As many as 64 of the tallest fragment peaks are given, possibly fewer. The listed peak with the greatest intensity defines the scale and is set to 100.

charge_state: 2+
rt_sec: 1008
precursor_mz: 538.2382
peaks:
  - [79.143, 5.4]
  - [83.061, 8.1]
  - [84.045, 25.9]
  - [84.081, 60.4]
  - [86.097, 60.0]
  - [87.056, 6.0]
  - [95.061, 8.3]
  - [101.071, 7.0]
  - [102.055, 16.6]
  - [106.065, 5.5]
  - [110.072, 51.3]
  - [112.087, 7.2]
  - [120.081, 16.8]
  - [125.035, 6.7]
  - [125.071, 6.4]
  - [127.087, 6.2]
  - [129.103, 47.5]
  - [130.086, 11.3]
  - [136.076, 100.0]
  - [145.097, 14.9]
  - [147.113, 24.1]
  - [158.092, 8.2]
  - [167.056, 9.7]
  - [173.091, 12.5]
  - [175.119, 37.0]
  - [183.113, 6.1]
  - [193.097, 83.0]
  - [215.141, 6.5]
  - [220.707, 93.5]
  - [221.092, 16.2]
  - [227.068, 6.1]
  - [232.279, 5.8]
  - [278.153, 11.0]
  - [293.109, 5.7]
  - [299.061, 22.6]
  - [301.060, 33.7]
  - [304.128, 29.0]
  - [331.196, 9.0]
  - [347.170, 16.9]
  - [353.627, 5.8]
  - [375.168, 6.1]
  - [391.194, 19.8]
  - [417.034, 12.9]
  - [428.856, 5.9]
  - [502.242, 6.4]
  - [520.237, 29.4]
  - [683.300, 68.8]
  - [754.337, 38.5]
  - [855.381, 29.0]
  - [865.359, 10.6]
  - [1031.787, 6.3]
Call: GYTAYESER [99%]
Modified residues: none
Elemental formula: C46H66N12O18
Monoisotopic mass: 1074.4618 Da
Mass error: +0.0 ppm
Intensity explained: 47%
Backbone bonds with an ion: 6 of 8
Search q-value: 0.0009
Species: Plasmodium falciparum
What each peak is: 84.045 = immonium E-H2O, 102.055 = immonium E, 112.087 = immonium R-NH3, 136.076 = immonium Y, 145.097 = int TA-CO, 158.092 = y1-NH3, 173.091 = int TA, 175.119 = y1, 193.097 = a2, 221.092 = b2, 304.128 = b3-H2O, 375.168 = b4-H2O, 391.194 = y3, 520.237 = y4, 683.300 = y5, 754.337 = y6, 855.381 = y7

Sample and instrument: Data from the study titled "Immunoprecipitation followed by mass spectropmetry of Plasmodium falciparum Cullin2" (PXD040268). Source organism: Plasmodium falciparum 3D7. Saponin-isolated parasites lysed in NP-40 buffer, anti-HA immunoprecipitation with protein A/G beads, SDS elution, in-gel stacking, trypsin digestion; LC-MS/MS on Q Exactive HF with HCD fragmentation. Conditions of this sample: material: asexual blood-stage parasites (saponin-isolated); genotype: PfCullin-2-cDDHA knock-in (HA-tagged); treatment: bait PfCullin-2-HA; extract: anti-HA immunoprecipitate. Proteolysis was carried out with trypsin. Instrument: Q Exactive HF, HCD.